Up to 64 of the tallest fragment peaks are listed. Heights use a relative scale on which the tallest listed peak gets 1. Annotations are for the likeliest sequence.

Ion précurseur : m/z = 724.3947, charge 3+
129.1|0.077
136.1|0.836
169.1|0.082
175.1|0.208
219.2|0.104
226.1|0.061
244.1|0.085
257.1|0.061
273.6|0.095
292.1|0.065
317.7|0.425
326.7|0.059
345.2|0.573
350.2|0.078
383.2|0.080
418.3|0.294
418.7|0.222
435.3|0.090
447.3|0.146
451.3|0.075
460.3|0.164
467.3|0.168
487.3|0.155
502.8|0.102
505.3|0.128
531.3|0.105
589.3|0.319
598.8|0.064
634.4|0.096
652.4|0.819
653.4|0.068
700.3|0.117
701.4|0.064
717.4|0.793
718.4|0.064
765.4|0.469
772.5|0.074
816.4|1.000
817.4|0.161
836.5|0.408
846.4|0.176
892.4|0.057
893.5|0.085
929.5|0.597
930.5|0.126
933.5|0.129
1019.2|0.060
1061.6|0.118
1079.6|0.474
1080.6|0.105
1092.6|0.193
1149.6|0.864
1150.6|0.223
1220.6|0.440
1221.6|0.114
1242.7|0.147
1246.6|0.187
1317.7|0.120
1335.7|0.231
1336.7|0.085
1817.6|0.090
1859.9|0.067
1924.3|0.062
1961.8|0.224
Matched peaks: none
Assignment: no confident match

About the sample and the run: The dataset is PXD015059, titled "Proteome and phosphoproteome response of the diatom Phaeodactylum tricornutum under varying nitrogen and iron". Sample species: Phaeodactylum tricornutum. Sample details: material: cells; fraction: fraction 2. Instrument for these spectra: LTQ Orbitrap Velos. Fragment m/z values are accurate only to about 0.5.